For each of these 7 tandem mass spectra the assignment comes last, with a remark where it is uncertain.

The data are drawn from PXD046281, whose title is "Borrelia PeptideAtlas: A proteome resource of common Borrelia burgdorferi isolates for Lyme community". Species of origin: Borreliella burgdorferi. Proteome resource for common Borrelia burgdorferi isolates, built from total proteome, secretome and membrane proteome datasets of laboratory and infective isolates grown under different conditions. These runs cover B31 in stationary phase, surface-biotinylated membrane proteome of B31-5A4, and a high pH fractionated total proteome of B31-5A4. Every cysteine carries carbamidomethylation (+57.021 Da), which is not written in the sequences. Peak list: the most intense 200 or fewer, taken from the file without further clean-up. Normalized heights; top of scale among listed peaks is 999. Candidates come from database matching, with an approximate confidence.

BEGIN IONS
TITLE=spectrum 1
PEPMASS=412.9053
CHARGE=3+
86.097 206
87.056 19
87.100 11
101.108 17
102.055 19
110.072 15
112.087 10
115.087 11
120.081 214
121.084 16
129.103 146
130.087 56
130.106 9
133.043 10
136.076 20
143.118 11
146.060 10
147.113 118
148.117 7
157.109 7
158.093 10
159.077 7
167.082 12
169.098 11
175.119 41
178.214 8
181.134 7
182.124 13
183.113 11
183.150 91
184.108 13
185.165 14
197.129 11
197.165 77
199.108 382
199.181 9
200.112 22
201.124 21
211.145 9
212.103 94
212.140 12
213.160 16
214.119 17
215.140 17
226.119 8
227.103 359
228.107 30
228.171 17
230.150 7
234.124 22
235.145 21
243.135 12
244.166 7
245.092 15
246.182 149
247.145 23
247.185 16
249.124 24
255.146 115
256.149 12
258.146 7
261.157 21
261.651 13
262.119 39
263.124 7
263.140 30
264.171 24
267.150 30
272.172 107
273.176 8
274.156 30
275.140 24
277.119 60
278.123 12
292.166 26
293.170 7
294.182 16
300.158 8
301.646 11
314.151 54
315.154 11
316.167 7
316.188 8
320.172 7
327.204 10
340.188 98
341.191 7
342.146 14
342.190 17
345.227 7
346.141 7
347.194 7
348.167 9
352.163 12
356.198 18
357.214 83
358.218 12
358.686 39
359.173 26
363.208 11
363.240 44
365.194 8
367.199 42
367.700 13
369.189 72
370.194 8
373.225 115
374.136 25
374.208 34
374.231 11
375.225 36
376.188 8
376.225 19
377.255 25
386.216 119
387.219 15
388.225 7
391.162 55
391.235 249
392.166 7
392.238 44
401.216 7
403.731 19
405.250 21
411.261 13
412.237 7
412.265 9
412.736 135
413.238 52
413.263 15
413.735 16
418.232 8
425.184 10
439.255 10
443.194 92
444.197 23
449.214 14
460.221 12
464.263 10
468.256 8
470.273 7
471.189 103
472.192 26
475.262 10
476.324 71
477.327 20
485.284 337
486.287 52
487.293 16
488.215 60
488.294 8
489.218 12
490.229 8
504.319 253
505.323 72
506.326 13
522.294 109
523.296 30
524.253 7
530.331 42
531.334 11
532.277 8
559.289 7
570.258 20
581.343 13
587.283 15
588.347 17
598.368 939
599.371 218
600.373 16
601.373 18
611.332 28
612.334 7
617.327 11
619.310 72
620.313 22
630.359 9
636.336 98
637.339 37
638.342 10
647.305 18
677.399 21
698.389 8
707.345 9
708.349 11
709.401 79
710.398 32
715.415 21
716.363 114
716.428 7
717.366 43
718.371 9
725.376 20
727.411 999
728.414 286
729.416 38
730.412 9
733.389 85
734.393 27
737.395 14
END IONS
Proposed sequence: (ac)-KEIPELVNPR
Probability correct: 0.95
Modifications: acetylation on the N-terminus; Precursor error: +5.4 ppm; Precursor neutral mass: 1235.694 Da
Peak annotations:
- 86.10: Imm-L/I
- 87.06: Imm-N
- 87.10: Imm-L/I M+1
- 101.11: Imm-K
- 102.06: Imm-E
- 112.09: Imm-R-NH3
- 143.12: a1
- 157.11: y1-H2O
- 158.09: y1-NH3
- 175.12: y1
- 255.15: y2-NH3
- 256.15: y2-NH3 M+1
- 272.17: y2
- 273.18: y2 M+1
- 300.16: b2
- 320.17: b5²⁺
- 327.20: int. LVN
- 340.19: int. EIP
- 341.19: int. EIP M+1
- 356.20: y9³⁺
- 369.19: y3-NH3
- 370.19: y3-NH3 M+1
- 386.22: y3
- 387.22: y3 M+1
- 388.23: y3 M+2
- 403.73: y7-H2O²⁺
- 439.26: int. PELV
- 468.26: y4-NH3
- 485.28: y4
- 486.29: y4 M+1
- 487.29: y4 M+2
- 488.29: y4 M+3
- 581.34: y5-NH3
- 598.37: y5
- 599.37: y5 M+1
- 600.37: y5 M+2
- 709.40: y6-H2O
- 710.40: y6-H2O M+1
- 727.41: y6
- 728.41: y6 M+1
- 729.42: y6 M+2
- 730.41: y6 M+3

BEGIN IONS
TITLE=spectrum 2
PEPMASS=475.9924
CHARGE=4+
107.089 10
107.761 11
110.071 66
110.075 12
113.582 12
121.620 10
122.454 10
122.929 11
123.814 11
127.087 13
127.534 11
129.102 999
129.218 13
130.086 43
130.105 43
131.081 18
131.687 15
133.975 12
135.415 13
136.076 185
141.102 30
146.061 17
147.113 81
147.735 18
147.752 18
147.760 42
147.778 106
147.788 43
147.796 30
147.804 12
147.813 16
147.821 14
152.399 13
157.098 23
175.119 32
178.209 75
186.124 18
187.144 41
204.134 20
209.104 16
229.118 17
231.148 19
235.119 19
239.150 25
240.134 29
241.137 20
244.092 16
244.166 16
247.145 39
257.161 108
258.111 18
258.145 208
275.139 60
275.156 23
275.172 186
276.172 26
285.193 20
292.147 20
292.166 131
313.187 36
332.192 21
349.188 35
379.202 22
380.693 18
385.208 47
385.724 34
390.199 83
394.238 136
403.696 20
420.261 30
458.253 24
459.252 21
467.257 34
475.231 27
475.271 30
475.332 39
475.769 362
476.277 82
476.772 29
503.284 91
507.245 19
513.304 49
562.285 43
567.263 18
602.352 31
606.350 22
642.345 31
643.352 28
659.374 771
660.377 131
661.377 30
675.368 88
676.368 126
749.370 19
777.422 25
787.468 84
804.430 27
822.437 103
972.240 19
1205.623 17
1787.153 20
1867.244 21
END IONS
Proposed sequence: unknown
Precursor neutral mass: 1899.940 Da

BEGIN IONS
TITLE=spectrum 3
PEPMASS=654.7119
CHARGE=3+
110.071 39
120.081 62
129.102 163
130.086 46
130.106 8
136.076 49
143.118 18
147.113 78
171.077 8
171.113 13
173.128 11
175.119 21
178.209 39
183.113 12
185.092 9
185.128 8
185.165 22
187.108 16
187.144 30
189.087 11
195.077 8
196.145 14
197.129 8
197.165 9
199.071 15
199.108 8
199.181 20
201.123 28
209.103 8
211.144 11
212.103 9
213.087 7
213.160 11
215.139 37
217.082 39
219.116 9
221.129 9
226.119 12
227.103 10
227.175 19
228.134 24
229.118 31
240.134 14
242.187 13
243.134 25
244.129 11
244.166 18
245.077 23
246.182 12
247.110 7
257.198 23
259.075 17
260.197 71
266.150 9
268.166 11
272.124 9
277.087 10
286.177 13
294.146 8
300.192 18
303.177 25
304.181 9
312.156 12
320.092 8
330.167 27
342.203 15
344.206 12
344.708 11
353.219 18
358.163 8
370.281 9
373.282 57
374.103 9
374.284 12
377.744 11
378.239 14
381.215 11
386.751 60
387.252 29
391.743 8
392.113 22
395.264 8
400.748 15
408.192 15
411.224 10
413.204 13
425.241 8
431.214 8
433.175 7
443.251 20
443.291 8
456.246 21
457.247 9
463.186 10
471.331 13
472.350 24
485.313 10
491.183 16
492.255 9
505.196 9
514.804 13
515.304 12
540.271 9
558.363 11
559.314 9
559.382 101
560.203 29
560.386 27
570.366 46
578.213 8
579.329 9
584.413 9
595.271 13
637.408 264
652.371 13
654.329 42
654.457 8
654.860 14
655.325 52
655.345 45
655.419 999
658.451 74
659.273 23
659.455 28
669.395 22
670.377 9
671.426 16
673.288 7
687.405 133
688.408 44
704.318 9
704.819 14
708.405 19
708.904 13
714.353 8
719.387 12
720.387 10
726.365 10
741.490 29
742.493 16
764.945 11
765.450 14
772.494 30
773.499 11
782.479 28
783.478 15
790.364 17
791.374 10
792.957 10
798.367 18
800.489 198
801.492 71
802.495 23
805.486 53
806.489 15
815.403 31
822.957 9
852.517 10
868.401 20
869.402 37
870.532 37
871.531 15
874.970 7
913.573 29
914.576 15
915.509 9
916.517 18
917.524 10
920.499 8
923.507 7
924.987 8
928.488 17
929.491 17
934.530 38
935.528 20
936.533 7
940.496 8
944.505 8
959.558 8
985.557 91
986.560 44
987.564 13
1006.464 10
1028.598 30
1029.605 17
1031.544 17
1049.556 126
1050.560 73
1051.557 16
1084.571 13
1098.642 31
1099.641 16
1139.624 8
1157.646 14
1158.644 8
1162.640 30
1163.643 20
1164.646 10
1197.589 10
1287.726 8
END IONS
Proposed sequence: KKTLSEIIDEM(ox)VSVILK
Probability correct: 0.99
Modifications: oxidation on M11; Precursor error: +1.0 ppm; Precursor neutral mass: 1961.114 Da
Peak annotations:
- 129.10: b2²⁺
- 130.09: y1-NH3
- 147.11: y1
- 171.11: b3-NH3²⁺
- 173.13: int. LS-CO
- 183.11: int. LS-H2O
- 185.17: int. VI-CO
- 187.11: int. VS
- 187.14: y3²⁺
- 189.09: int. SE-CO
- 197.13: int. TL-H2O
- 199.07: int. SE-H2O
- 199.18: int. II-CO
- 201.12: int. LS
- 213.16: int. VI
- 215.14: int. TL
- 217.08: int. SE
- 219.12: int. M(ox)V-CO
- 227.18: int. II
- 229.12: int. ID
- 242.19: y2-H2O
- 243.13: int. EI
- 245.08: int. DE
- 247.11: int. M(ox)V
- 257.20: b2
- 259.08: int. EM(ox)-H2O
- 260.20: y2
- 268.17: int. VSV-H2O
- 277.09: int. EM(ox)
- 286.18: int. VSV
- 300.19: int. SVI
- 312.16: int. LSE-H2O
- 330.17: int. LSE
- 342.20: int. IID
- 344.21: b6²⁺
- 358.16: int. IDE
- 373.28: y3
- 374.10: int. DEM(ox)-H2O
- 374.28: y3 M+1
- 391.74: b7-H2O²⁺
- 392.11: int. DEM(ox)
- 400.75: b7²⁺
- 431.21: int. TLSE
- 443.25: int. LSEI
- 463.19: int. EM(ox)VS
- 471.33: b4
- 472.35: y4
- 491.18: int. DEM(ox)V
- 505.20: int. IDEM(ox)
- 514.80: b9²⁺
- 515.30: b9²⁺ M+1
- 558.36: b5
- 559.38: y5
- 560.39: y5 M+1
- 579.33: b10²⁺
- 658.45: y6
- 659.46: y6 M+1
- 669.40: b6-H2O
- 670.38: b6-NH3
- 687.41: b6
- 688.41: b6 M+1
- 741.49: y7-CH4SO
- 742.49: y7-CH4SO M+1
- 772.49: a7
- 773.50: a7 M+1
- 782.48: b7-H2O
- 783.48: b7-H2O M+1
- 800.49: b7
- 801.49: b7 M+1
- 802.50: b7 M+2
- 805.49: y7
- 806.49: y7 M+1
- 870.53: y8-CH4SO
- 871.53: y8-CH4SO M+1
- 913.57: b8
- 914.58: b8 M+1
- 916.52: y8-H2O
- 917.52: y8-H2O M+1
- 934.53: y8
- 935.53: y8 M+1
- 936.53: y8 M+2
- 985.56: y9-CH4SO
- 986.56: y9-CH4SO M+1
- 987.56: y9-CH4SO M+2
- 1028.60: b9
- 1029.61: b9 M+1
- 1031.54: y9-H2O
- 1049.56: y9
- 1050.56: y9 M+1
- 1051.56: y9 M+2
- 1098.64: y10-CH4SO
- 1099.64: y10-CH4SO M+1
- 1139.62: b10-H2O
- 1157.65: b10
- 1158.64: b10 M+1
- 1162.64: y10
- 1163.64: y10 M+1
- 1164.65: y10 M+2

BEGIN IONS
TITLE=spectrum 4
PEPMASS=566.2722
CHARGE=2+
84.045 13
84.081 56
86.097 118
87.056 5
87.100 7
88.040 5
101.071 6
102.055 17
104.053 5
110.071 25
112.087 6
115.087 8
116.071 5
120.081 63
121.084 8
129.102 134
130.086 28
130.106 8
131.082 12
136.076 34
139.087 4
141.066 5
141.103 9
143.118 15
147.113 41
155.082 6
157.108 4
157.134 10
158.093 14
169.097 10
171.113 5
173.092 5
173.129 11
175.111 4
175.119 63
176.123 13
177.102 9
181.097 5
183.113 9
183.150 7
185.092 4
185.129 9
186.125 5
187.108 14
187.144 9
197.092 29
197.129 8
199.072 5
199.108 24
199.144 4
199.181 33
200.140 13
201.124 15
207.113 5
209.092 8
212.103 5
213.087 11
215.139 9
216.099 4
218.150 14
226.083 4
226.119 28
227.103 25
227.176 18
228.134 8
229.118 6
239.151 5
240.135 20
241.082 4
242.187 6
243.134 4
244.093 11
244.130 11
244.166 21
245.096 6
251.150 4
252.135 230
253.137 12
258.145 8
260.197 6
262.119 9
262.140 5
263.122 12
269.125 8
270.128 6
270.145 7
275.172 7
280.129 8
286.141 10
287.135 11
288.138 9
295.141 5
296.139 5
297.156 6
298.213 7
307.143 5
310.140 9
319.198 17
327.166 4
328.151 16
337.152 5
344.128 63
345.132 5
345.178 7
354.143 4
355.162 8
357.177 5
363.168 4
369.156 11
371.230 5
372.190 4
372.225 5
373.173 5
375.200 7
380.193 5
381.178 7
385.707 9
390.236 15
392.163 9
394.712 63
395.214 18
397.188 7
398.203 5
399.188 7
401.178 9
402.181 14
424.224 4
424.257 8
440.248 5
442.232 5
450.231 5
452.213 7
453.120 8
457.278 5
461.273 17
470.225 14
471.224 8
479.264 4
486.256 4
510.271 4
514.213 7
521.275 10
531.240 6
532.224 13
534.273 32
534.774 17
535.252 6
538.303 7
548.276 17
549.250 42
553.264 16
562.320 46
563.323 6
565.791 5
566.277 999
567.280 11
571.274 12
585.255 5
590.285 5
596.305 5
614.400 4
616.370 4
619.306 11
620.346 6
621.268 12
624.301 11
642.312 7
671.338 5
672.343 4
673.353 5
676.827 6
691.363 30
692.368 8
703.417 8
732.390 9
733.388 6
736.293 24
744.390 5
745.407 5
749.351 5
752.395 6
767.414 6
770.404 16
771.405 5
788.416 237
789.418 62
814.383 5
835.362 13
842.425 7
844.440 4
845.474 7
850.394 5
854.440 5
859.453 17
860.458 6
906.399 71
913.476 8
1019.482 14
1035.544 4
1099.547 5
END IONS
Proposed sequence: (ac)-WDPTSN(deam)LQK
Probability correct: 0.70
Could also be: (ac)-WDPTSNLQ(deam)K, 0.25
Localization is not certain.
Precursor neutral mass: 1130.530 Da
Peak annotations, taking the likeliest candidate:
- 84.05: Imm-Q-NH3
- 84.08: Imm-K-NH3
- 86.10: Imm-L/I
- 87.10: Imm-L/I M+1
- 88.04: Imm-D
- 101.07: Imm-Q
- 129.10: y1-H2O
- 130.09: y1-NH3
- 130.11: y1-H2O M+1
- 147.11: y1
- 258.15: y2-NH3
- 275.17: y2
- 286.14: int. PTS
- 344.13: b2
- 345.13: b2 M+1
- 357.18: int. N(deam)LQ
- 371.23: y3-NH3
- 385.71: y7-H2O²⁺
- 394.71: y7²⁺
- 395.21: y7²⁺ M+1
- 486.26: y4-NH3
- 566.28: precursor²⁺
- 642.31: int. PTSN(deam)LQ
- 673.35: y6-H2O
- 691.36: y6
- 692.37: y6 M+1
- 770.40: y7-H2O
- 771.41: y7-H2O M+1
- 788.42: y7
- 789.42: y7 M+1

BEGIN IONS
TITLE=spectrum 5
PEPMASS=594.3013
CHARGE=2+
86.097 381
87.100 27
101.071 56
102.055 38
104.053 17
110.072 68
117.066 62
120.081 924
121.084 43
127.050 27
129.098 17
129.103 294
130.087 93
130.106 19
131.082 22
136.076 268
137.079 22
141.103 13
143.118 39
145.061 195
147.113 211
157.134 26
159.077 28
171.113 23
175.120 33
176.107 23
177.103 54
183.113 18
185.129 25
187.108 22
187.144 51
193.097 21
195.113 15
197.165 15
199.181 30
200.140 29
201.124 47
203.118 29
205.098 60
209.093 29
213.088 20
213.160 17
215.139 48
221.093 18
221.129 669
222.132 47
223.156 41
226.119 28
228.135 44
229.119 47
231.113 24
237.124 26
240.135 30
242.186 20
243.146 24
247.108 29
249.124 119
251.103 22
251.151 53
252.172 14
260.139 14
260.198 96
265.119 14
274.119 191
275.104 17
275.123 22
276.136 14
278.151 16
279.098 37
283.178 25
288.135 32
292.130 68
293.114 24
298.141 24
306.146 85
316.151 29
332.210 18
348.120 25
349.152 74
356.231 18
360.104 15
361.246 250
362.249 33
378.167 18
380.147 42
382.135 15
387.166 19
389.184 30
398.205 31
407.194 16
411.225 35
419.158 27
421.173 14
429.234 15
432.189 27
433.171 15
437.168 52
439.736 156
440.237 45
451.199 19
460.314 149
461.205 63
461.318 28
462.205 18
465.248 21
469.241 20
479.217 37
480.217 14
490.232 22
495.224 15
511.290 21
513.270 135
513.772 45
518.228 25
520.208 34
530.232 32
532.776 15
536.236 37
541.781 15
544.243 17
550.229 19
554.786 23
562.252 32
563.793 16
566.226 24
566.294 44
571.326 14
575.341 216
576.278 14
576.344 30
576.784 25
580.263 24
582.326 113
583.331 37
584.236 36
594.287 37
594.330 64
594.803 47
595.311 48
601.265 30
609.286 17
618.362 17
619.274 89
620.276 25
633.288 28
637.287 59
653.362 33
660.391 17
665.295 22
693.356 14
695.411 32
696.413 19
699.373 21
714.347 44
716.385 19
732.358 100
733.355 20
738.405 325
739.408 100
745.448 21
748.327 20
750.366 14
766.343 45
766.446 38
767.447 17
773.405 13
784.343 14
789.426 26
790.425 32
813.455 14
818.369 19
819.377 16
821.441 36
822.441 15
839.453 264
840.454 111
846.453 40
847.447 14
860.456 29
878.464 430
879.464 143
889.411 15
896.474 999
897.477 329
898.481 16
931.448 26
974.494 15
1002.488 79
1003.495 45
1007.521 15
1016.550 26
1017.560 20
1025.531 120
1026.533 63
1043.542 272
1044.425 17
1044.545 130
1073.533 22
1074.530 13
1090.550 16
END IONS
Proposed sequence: (ac)-TFGTYDVTIK selected as M+1
Probability correct: 0.90
Modifications: acetylation on the N-terminus; Precursor neutral mass: 1186.588 Da (M+1 peak)
Peak annotations:
- 86.10: Imm-L/I
- 87.10: Imm-L/I M+1
- 120.08: Imm-F
- 121.08: Imm-F M+1
- 129.10: y1-H2O
- 130.09: y1-NH3
- 130.11: y1-H2O M+1
- 131.08: int. GT-CO
- 136.08: Imm-Y
- 137.08: Imm-Y M+1
- 147.11: y1
- 159.08: int. GT
- 177.10: int. FG-CO
- 183.11: int. VT-H2O
- 187.14: int. TI-CO
- 201.12: int. VT
- 205.10: int. FG
- 215.14: int. TI
- 237.12: int. TY-CO
- 242.19: y2-H2O
- 247.11: int. TY-H2O
- 251.10: int. YD-CO
- 260.20: y2
- 265.12: int. TY
- 279.10: int. YD
- 288.14: int. FGT-H2O
- 298.14: int. DVT-H2O
- 306.15: int. FGT
- 316.15: int. DVT
- 361.25: y3
- 362.25: y3 M+1
- 378.17: int. YDV
- 380.15: int. TYD
- 411.23: y7-H2O²⁺
- 429.23: int. DVTI
- 437.17: int. GTYD
- 439.74: y8-H2O²⁺
- 440.24: y8-H2O²⁺ M+1
- 460.31: y4
- 461.32: y4 M+1
- 479.22: int. TYDV
- 480.22: int. TYDV M+1
- 513.27: y9-H2O²⁺
- 513.77: y9-H2O²⁺ M+1
- 575.34: y5
- 576.34: y5 M+1
- 738.41: y6
- 739.41: y6 M+1
- 821.44: y7-H2O
- 822.44: y7-H2O M+1
- 839.45: y7
- 840.45: y7 M+1
- 878.46: y8-H2O
- 879.46: y8-H2O M+1
- 896.47: y8
- 897.48: y8 M+1
- 898.48: y8 M+2
- 1025.53: y9-H2O
- 1026.53: y9-H2O M+1
- 1043.54: y9
- 1044.55: y9 M+1

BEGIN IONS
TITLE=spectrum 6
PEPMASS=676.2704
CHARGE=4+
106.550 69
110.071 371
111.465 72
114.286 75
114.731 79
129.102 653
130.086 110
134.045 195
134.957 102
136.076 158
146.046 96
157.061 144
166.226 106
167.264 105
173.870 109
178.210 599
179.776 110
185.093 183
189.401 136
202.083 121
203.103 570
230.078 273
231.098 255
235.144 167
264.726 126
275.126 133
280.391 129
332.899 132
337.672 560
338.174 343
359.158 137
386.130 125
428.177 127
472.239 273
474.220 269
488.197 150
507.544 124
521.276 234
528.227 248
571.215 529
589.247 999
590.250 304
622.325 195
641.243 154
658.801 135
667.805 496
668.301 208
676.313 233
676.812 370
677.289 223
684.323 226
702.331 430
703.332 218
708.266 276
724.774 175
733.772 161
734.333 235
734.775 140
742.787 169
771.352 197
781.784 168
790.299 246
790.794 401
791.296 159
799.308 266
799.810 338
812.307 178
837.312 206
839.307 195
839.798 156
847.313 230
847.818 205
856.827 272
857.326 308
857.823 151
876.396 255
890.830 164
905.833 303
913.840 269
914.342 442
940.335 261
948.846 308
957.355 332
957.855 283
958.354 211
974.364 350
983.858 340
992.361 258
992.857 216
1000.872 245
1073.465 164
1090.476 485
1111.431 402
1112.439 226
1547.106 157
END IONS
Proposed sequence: TEKDDISSNDNQEDHHEHHN(deam)NAD
Probability correct: 0.55
Could also be: TEKDDISSNDNQEDHHEHHNN(deam)AD, 0.45
Localization is not certain.
Precursor neutral mass: 2701.052 Da
Peak annotations, taking the likeliest candidate:
- 110.07: Imm-H
- 134.05: y1
- 202.08: int. SN
- 203.10: a2
- 230.08: int. ND
- 231.10: b2
- 275.13: int. HH
- 359.16: int. KDD
- 472.24: int. KDDI
- 474.22: b4
- 488.20: int. EKDD
- 571.22: y5
- 589.25: b5
- 590.25: b5 M+1
- 684.32: b6-H2O
- 702.33: b6
- 703.33: b6 M+1
- 708.27: y6
- 733.77: y12-NH3²⁺
- 771.35: b7-H2O
- 790.30: y13-H2O²⁺
- 790.79: y13-NH3²⁺
- 791.30: y13-NH3²⁺ M+1
- 799.31: y13²⁺
- 799.81: y13²⁺ M+1
- 837.31: y7
- 876.40: b8
- 913.84: y15²⁺
- 914.34: y15²⁺ M+1
- 948.85: y16-NH3²⁺
- 957.36: y16²⁺
- 957.86: y16²⁺ M+1
- 958.35: y16²⁺ M+2
- 974.36: y8
- 992.36: y17-NH3²⁺
- 992.86: y17-NH3²⁺ M+1
- 1000.87: y17²⁺
- 1111.43: y9
- 1112.44: y9 M+1

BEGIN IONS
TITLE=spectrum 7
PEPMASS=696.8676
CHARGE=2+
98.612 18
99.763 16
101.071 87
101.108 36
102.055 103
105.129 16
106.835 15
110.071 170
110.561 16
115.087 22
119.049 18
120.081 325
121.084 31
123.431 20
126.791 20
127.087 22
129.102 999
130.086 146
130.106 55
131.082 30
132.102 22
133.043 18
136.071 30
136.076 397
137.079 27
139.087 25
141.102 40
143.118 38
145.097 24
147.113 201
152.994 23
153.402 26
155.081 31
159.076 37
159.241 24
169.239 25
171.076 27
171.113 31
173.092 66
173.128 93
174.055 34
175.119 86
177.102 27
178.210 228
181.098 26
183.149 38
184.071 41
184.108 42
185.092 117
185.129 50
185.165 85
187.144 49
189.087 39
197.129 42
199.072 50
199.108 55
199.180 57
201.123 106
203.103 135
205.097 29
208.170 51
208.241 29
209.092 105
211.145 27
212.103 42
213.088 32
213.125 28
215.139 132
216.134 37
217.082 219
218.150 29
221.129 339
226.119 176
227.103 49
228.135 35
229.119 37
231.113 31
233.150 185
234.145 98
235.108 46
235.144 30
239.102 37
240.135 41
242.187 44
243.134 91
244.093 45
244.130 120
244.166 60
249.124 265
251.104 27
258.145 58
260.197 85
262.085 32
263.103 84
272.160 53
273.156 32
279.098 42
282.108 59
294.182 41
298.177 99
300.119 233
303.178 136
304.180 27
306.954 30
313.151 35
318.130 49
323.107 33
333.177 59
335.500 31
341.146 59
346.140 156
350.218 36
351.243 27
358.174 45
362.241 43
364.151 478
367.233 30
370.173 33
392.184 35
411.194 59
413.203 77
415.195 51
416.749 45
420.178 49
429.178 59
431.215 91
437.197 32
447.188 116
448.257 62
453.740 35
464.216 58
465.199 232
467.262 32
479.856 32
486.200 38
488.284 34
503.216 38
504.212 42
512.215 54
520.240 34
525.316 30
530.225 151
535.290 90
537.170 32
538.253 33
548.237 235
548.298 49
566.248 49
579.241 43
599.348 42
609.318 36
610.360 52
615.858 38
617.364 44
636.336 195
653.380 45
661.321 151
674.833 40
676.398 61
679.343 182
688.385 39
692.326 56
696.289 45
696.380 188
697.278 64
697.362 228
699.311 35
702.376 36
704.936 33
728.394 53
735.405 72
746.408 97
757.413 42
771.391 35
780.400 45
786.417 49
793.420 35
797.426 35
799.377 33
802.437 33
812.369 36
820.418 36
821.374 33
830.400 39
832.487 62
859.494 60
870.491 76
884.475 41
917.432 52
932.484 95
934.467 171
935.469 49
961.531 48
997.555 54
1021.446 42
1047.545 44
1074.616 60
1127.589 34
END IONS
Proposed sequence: unassigned
Precursor neutral mass: 1391.721 Da